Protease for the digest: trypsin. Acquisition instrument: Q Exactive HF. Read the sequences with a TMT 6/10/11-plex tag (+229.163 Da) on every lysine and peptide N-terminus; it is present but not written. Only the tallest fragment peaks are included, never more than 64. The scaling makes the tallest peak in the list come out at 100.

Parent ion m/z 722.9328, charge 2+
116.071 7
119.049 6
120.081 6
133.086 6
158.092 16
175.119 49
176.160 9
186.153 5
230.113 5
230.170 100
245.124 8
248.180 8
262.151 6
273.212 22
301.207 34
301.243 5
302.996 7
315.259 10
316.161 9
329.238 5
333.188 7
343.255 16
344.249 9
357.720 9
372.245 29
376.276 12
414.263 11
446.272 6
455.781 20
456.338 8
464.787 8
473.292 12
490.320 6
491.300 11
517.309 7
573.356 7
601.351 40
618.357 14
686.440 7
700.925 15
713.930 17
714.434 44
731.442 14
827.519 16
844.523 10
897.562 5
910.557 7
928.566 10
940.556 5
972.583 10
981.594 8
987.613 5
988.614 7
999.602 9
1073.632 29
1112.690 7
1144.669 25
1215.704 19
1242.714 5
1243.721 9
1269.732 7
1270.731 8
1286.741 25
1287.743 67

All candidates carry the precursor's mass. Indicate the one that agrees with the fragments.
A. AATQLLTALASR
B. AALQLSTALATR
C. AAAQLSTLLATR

(A)
Matched fragment ions of the b and y series: 20 for A, 5 for B and 5 for C.

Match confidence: confident
Peak annotations:
intact tag 230.170
y1 175.119
b5 714.434
b4 601.351
b1 301.207
b2 372.245
y10 1073.632
y11 1144.669
a1 273.212
precursor-H2O++ 713.930
b6 827.519
y1-NH3 158.092
y7 731.442
y6 618.357
b3 473.292
b7 928.566
y9 972.583
y8 844.523
y3-NH3 316.161
b8 999.602
a2 344.249
b8-H2O 981.594
y2-NH3 245.124
a5 686.440
y3 333.188
b7-H2O 910.557
a4 573.356
y5 517.309
b9 1112.690
y2 262.151
y4 446.272
int. TQ 230.113